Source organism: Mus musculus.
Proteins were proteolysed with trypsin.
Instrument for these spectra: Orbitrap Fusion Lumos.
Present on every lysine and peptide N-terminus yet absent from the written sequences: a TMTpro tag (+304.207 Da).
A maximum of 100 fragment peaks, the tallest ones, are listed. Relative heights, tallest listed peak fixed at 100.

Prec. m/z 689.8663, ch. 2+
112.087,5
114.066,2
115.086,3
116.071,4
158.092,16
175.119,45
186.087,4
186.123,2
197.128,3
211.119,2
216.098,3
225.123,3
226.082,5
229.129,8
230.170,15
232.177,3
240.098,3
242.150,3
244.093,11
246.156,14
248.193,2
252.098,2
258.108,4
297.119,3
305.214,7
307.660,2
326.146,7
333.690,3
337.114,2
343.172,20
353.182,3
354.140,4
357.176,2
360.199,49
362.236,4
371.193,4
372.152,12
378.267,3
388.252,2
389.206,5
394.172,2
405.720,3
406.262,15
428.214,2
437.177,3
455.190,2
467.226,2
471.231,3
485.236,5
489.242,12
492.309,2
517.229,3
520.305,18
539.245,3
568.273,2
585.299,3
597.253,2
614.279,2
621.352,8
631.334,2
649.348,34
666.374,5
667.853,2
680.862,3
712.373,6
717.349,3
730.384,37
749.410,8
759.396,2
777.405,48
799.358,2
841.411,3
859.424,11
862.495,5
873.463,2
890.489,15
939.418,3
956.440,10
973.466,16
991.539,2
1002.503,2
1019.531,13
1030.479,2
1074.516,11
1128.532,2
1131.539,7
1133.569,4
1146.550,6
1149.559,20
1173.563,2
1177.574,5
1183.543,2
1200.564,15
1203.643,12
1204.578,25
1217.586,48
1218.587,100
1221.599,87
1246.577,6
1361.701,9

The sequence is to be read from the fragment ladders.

At charge 2+, a precursor m/z of 689.8663 gives a neutral mass of 1377.718 Da.

The y series goes from the C-terminus, and its starting value is water plus a proton (19.018):
y1 175.119: +156.101 = R
y2 246.156: +71.037 = A
y3 360.199: +114.043 = N
y4 489.242: +129.043 = E
y6 730.384: +241.142 = perhaps L/I + Q (order unknown)
y7 859.424: +129.040 = E
y8 973.466: +114.042 = N
From the last y ion to the intact peptide (MH+): 405.26 = T with the terminal +304.21

b series, N-terminal end first, starting from the mass of a proton (1.007):
b1 406.262: +405.255 = T with the terminal +304.21
b2 520.305: +114.043 = N
b3 649.348: +129.043 = E
b4 777.405: +128.057 = Q
b5 890.489: +113.084 = L/I
b6 1019.531: +129.042 = E
b7 1133.569: +114.038 = N
Final b -> MH+ less water: 227.15 = perhaps A + R, or L/I + N, or Q + V (order unknown)

For the matched peptide, TNEQLENAR, the calculated mass is 1377.717 Da. The masses do not tell L from I, so that choice is not read from the ladders.

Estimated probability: 0.99
Assigned peaks:
y3	360.199
b4	777.405
y1	175.119
y6	730.384
b3	649.348
y3-17	343.172
b2	520.305
y8	973.466
y1-17	158.092
b5	890.489
b1	406.262
y2	246.156
b6	1019.531
y4	489.242
internal NEQ	372.152
internal NE	244.093
y7	859.424
y8-17	956.440
a4	749.410
a3	621.352
y2-17	229.129
tag ion	305.214
y6-18	712.373
imm. R-17	112.087
internal NEQL	485.236
internal NE-18	226.082
a5	862.495
internal NEQ-18	354.140
b7	1133.569
internal NA	186.087
internal EQ	258.108
internal EQL	371.193
precursor-18(2+)	680.862
a1	378.267
y5-17	585.299
internal QL	242.150
internal EQL-18	353.182
y7-18	841.411
y4-18	471.231
internal EQ-18	240.098
internal NE-28	216.098
internal LEN	357.176
b4-18	759.396
a6	991.539
b6-17	1002.503
b5-17	873.463
b3-18	631.334
a2	492.309
internal LENA	428.214